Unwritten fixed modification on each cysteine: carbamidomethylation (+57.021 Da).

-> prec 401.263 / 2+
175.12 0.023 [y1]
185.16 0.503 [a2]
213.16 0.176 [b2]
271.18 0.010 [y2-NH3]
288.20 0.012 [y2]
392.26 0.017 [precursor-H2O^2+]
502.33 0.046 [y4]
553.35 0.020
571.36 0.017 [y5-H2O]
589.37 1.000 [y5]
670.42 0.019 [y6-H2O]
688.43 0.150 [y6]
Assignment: IVSTILR
Estimated probability: 0.99
Mods: none | Formula: C36H68N10O10 | Monoisotopic mass: 800.5120 Da | Matched intensity: 99% | Bond coverage: 5 of 6

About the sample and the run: Sample conditions: run type: standard. Ions fragmented via HCD. Origin: chemical peptide synthesis.